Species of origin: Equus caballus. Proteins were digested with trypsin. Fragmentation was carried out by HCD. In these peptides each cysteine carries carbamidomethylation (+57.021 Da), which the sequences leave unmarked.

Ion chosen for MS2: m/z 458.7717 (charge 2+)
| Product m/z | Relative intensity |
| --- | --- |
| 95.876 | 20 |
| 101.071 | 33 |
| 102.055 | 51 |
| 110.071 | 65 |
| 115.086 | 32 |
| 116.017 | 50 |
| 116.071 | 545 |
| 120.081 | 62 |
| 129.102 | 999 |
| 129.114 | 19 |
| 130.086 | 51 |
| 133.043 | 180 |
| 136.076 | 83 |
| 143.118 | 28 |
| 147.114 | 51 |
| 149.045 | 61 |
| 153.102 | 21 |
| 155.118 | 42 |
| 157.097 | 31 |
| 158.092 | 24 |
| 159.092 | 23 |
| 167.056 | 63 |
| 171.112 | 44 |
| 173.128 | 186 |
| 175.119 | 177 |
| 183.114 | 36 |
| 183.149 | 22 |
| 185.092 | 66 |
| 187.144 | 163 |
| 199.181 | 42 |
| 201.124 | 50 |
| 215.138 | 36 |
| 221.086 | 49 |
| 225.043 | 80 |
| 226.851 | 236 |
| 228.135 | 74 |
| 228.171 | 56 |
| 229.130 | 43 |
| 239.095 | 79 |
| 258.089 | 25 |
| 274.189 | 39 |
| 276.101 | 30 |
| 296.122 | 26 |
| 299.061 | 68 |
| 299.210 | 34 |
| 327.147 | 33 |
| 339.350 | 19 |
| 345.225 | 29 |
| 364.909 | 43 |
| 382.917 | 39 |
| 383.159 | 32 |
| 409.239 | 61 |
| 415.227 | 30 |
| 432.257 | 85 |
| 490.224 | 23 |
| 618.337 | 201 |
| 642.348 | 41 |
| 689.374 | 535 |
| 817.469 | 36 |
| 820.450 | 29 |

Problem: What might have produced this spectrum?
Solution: VKAWSVAR, 99%

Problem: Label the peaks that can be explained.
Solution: immonium R = 129.114, y1-NH3+ = 158.092, immonium W = 159.092, y1+ = 175.119, b2+ = 228.171, y2-NH3+ = 229.130, b3+ = 299.210, y3+ = 345.225, y7++ = 409.239, y4-NH3+ = 415.227, y4+ = 432.257, y5+ = 618.337, y6+ = 689.374, y7+ = 817.469